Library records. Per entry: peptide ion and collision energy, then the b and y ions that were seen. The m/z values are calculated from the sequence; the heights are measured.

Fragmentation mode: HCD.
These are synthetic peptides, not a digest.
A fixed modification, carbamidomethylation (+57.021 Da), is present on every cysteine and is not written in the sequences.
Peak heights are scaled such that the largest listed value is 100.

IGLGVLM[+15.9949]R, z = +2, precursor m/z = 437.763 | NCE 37
(761.434 60.7) (y7), (704.412 14.3) (y6), (591.328 100.0) (y5), (534.307 17.9) (y4), (440.287 3.6) (b5), (435.238 42.8) (y3),
(341.218 3.6) (b4), (322.154 10.7) (y2), (175.119 57.1) (y1), (171.113 85.7) (b2)

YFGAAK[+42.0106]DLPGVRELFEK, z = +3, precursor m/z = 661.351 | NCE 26
(1187.678 1.0) (y10), (1074.594 5.0) (y9), (909.991 15.0) (y16++), (836.457 100.0) (y15++), (807.946 8.0) (y14++), (772.428 20.0) (y13++),
(736.909 9.0) (y12++), (651.856 6.0) (y11++), (594.343 6.0) (y10++), (537.801 3.0) (y9++), (439.198 2.0) (b4), (423.224 1.0) (y3),
(368.160 5.0) (b3), (311.139 10.0) (b2), (147.113 1.0) (y1)

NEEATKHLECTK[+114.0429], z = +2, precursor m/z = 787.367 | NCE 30
(1330.642 22.0) (y10), (1313.579 30.0) (b11), (1201.599 31.0) (y9), (1130.562 22.0) (y8), (1052.501 52.0) (b9), (923.458 56.0) (b8),
(901.420 36.0) (y6), (764.361 25.0) (y5), (730.346 100.0) (y11++), (651.277 25.0) (y4), (522.234 53.0) (y3), (444.173 18.0) (b4),
(373.135 37.0) (b3), (362.203 70.0) (y2), (261.156 88.0) (y1), (244.093 56.0) (b2)

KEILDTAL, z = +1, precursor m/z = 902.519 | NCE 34
(771.425 45.0) (b7), (700.388 31.0) (b6), (645.382 2.0) (y6), (599.340 68.0) (b5), (532.298 5.0) (y5), (484.313 65.0) (b4),
(419.214 3.0) (y4), (371.229 100.0) (b3), (304.187 6.0) (y3), (258.145 57.0) (b2), (203.139 6.0) (y2), (132.102 2.0) (y1)

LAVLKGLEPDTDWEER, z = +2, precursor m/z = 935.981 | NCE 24
(1696.843 2.0) (b15), (1587.765 4.0) (y13), (1567.800 3.0) (b14), (1474.681 20.0) (y12), (1346.586 100.0) (y11), (1289.564 14.0) (y10),
(1252.678 10.0) (b12), (1176.480 34.0) (y9), (1047.438 91.0) (y8), (1036.604 9.0) (b10), (950.385 1.0) (y7), (921.577 1.0) (b9),
(879.439 6.0) (y15++), (843.920 16.0) (y14++), (835.358 19.0) (y6), (824.524 61.0) (b8), (794.386 29.0) (y13++), (737.844 33.0) (y12++),
(734.310 2.0) (y5), (695.481 25.0) (b7), (619.283 26.0) (y4), (582.397 16.0) (b6), (525.376 16.0) (b5), (433.204 3.0) (y3),
(397.281 33.0) (b4), (304.162 10.0) (y2), (284.197 62.0) (b3), (185.128 10.0) (b2), (175.119 7.0) (y1)

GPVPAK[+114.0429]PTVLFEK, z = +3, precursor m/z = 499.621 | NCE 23
(961.547 1.0) (b9), (833.477 21.0) (y7), (736.424 4.0) (y6), (671.890 9.0) (y11++), (664.378 7.0) (b6), (635.376 4.0) (y5),
(622.356 100.0) (y10++), (573.830 1.0) (y9++), (538.311 3.0) (y8++), (536.308 7.0) (y4), (423.224 5.0) (y3), (422.240 2.0) (b5),
(417.242 14.0) (y7++), (332.692 7.0) (b6++), (254.150 21.0) (b3), (155.081 19.0) (b2), (147.113 2.0) (y1)

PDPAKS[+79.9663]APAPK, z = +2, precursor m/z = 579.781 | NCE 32
(1061.503 1.0) (y10), (1012.450 1.0) (b10), (946.476 18.0) (y9), (915.397 4.0) (b9), (778.386 3.0) (y7), (650.291 6.0) (y6),
(509.272 7.0) (b5), (506.729 2.0) (b10++), (483.293 10.0) (y5), (473.742 100.0) (y9++), (412.255 8.0) (y4), (389.697 1.0) (y7++),
(381.177 5.0) (b4), (315.203 3.0) (y3), (310.140 2.0) (b3), (244.166 50.0) (y2), (213.087 32.0) (b2), (147.113 4.0) (y1)

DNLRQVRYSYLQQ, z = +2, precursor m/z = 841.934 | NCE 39
(1184.606 17.0) (y9), (1056.547 12.0) (y8), (957.479 10.0) (y7), (882.490 5.0) (b7), (784.421 100.0) (y12++), (768.900 15.0) (b12++),
(727.399 14.0) (y11++), (726.389 19.0) (b6), (704.870 13.0) (b11++), (670.857 6.0) (y10++), (648.328 10.0) (b10++), (627.321 14.0) (b5),
(566.797 6.0) (b9++), (499.262 23.0) (b4), (441.749 22.0) (b7++), (388.219 5.0) (y3), (343.161 11.0) (b3), (275.135 13.0) (y2),
(230.077 70.0) (b2), (147.076 42.0) (y1)

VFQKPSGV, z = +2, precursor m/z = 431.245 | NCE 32
(762.414 21.0) (y7), (744.404 2.0) (b7), (615.346 23.0) (y6), (487.287 41.0) (y5), (381.711 7.0) (y7++), (375.203 2.0) (b3),
(359.193 100.0) (y4), (262.140 7.0) (y3), (247.144 12.0) (b2), (175.108 5.0) (y2), (118.086 9.0) (y1)

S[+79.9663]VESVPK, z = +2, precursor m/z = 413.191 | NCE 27
(658.377 15.0) (y6), (559.309 100.0) (y5), (430.266 28.0) (y4), (396.117 1.0) (b3), (343.234 5.0) (y3), (329.692 2.0) (y6++),
(267.074 2.0) (b2), (244.166 66.0) (y2), (147.113 9.0) (y1)

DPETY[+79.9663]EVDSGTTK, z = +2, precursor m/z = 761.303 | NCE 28
(1309.520 13.0) (y11), (1180.477 100.0) (y10), (1079.429 80.0) (y9), (1029.345 4.0) (b8), (914.318 14.0) (b7), (836.400 50.0) (y8),
(815.250 15.0) (b6), (707.357 34.0) (y7), (703.790 79.0) (y12++), (686.207 10.0) (b5), (608.289 64.0) (y6), (590.742 20.0) (y10++),
(493.262 43.0) (y5), (443.177 29.0) (b4), (406.230 15.0) (y4), (349.208 4.0) (y3), (342.130 48.0) (b3), (248.160 13.0) (y2),
(213.087 43.0) (b2), (147.113 5.0) (y1)